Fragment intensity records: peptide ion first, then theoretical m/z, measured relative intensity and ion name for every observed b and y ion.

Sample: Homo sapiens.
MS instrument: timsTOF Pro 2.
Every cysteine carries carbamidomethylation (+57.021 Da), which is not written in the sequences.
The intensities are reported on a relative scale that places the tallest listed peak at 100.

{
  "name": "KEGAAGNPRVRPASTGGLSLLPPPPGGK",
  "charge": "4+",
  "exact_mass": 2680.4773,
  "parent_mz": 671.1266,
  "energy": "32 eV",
  "mz": [325.187, 455.261, 552.314, 649.367, 724.909, 775.413, 903.982, 960.524, 962.567, 1017.066, 1065.593],
  "relInt": [100, 23, 23, 14, 9, 15, 24, 24, 3, 23, 3],
  "annotation": ["y7++", "y5+", "y6+", "y7+", "y16++", "b16++", "b19++", "b20++", "y10+", "b21++", "b22++"]
}

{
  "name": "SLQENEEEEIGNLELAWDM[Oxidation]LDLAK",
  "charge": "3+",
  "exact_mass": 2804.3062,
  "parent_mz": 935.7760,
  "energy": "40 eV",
  "mz": [559.345, 572.267, 821.407, 1007.487, 1078.524, 1088.438, 1191.608, 1201.522, 1320.650, 1372.586, 1614.713],
  "relInt": [80, 63, 63, 48, 75, 53, 43, 35, 74, 41, 100],
  "annotation": ["y5+", "b5+", "y7+", "y8+", "y9+", "b9+", "y10+", "b10+", "y11+", "b12+", "b14+"]
}

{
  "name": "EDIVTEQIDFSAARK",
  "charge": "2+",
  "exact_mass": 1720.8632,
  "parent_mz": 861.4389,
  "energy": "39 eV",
  "mz": [358.161, 445.288, 457.229, 679.389, 794.416, 815.378, 907.500, 928.462, 1043.489, 1164.601, 1265.648, 1419.664],
  "relInt": [78, 60, 32, 29, 39, 13, 100, 50, 6, 18, 33, 38],
  "annotation": ["b3+", "y4+", "b4+", "y6+", "y7+", "b7+", "y8+", "b8+", "b9+", "y10+", "y11+", "b13+"]
}

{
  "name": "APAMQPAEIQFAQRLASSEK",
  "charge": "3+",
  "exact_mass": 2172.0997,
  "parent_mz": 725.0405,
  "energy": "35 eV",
  "mz": [240.134, 371.175, 450.219, 495.272, 499.233, 632.836, 634.341, 689.378, 753.899, 770.390, 789.418, 790.442, 826.932, 837.944, 862.451, 901.973, 905.967, 967.494, 989.537, 1003.012, 1014.004, 1037.508, 1051.539, 1136.606, 1184.577, 1264.664, 1577.828],
  "relInt": [27, 31, 39, 47, 26, 20, 20, 20, 31, 13, 23, 42, 29, 100, 33, 51, 19, 40, 19, 56, 28, 9, 36, 18, 19, 15, 7],
  "annotation": ["b3+", "b4+", "y4+", "y9++", "b5+", "y11++", "y6+", "y12++", "y13++", "b14++", "y14++", "y7+", "b15++", "y15++", "b16++", "y16++", "b17++", "y17++", "y9+", "y18++", "b19++", "b10+", "y19++", "y10+", "b11+", "y11+", "y14+"]
}

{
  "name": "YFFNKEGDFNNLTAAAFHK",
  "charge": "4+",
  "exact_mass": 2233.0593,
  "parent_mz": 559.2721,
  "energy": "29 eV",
  "mz": [284.172, 311.139, 415.198, 431.240, 502.277, 543.788, 572.250, 573.314, 631.777, 644.352, 674.836, 688.799, 700.345, 745.341, 745.399, 829.388, 858.483, 886.409, 902.420, 962.471, 972.526, 1001.436, 1086.569, 1148.505, 1262.548],
  "relInt": [23, 20, 24, 32, 25, 36, 25, 28, 23, 40, 20, 26, 20, 38, 100, 24, 23, 22, 5, 29, 19, 18, 17, 14, 21],
  "annotation": ["y2+", "b2+", "b6++", "y3+", "y4+", "y10++", "b4+", "y5+", "b10++", "y6+", "y12++", "b11++", "b5+", "b12++", "y7+", "b6+", "y8+", "b7+", "b16++", "y17++", "y9+", "b8+", "y10+", "b9+", "b10+"]
}